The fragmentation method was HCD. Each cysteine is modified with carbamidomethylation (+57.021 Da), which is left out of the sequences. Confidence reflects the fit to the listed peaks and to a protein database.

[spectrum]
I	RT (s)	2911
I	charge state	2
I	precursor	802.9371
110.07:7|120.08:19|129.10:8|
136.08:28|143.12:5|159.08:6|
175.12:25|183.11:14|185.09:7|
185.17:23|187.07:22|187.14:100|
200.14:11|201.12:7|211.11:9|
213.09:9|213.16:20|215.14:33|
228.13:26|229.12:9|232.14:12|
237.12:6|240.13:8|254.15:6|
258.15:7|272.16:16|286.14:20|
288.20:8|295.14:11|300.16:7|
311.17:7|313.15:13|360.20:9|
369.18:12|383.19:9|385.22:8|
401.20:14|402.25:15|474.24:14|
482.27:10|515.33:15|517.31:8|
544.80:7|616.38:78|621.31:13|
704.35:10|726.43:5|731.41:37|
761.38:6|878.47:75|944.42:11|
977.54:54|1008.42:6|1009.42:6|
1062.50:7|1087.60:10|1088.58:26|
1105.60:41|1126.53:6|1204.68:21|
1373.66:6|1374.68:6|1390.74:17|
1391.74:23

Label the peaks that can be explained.
- 120.08: Imm-F
- 159.08: internal GE-CO
- 175.12: y1+
- 187.07: internal GE
- 187.14: a2+
- 200.14: internal VQ-CO
- 201.12: internal EV-CO
- 211.11: internal EV-H2O
- 215.14: b2+
- 228.13: internal VQ
- 229.12: internal EV
- 254.15: b3-H2O+
- 272.16: b3+
- 286.14: internal GEV
- 288.20: y2+
- 300.16: internal IGE
- 383.19: b4-H2O+
- 385.22: y3-NH3+
- 401.20: b4+
- 402.25: y3+
- 482.27: b5-H2O+
- 515.33: y4+
- 616.38: y5+
- 731.41: y6+
- 878.47: y7+
- 977.54: y8+
- 1087.60: y9-H2O+
- 1088.58: y9-NH3+
- 1105.60: y9+
- 1204.68: y10+
- 1390.74: y12+
- 1391.74: y12+ isotope

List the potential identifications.
TIGEVQVFDTINLR
Estimated confidence: near certain

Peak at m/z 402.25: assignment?
m/z 402.25 is y3+: the last 3 residues (NLR), charge 1+.

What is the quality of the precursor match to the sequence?
Using the theoretical m/z of 802.9358, one obtains an error of +1.7 ppm.

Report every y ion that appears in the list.
y1, y2, y3, y4, y5, y6, y7, y8, y9, y10 and y12.

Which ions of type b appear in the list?
b2, b3 and b4.